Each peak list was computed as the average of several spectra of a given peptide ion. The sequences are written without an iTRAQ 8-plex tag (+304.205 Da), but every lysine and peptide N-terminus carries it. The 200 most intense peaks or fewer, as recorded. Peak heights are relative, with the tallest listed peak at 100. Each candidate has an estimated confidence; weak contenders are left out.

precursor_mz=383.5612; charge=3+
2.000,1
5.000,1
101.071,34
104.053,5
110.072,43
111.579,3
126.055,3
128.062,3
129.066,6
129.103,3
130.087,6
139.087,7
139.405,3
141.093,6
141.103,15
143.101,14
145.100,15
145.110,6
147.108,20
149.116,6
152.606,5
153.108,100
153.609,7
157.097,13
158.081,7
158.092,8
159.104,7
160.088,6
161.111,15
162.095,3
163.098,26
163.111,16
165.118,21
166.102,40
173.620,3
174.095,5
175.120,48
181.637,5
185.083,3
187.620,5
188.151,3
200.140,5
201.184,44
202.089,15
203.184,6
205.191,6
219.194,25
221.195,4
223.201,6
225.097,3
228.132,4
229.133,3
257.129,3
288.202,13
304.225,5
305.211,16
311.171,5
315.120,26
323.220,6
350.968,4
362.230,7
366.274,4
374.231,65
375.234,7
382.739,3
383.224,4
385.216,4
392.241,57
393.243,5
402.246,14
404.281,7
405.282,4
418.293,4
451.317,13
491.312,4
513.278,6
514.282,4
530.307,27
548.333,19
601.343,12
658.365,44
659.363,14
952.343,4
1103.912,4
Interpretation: SVGAQNIR - near certain
PTMs: only the fixed ones
Molecular formula: C41[13C]7H85N16[15N]O15
Monoisotopic mass: 1147.6616 Da
Protein: Formate dehydrogenase-O major subunit (fdoG, P32176)
Residues: 416-423
Identified fragments:
175.120	y1
288.202	y2
402.246	y3
530.307	y4
601.343	y5
658.365	y6
392.241	b1
491.312	b2
548.333	b3
158.092	y1-NH3
385.216	y3-NH3
513.278	y4-NH3
228.132	internal-VGA
257.129	internal-GAQ
101.071	imm(Q)
305.211	cleaved tag
393.243	b1 M+1
514.282	y4-NH3 M+1
659.363	y6 M+1

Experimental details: Source species: Escherichia coli. Fragmentation type: HCD.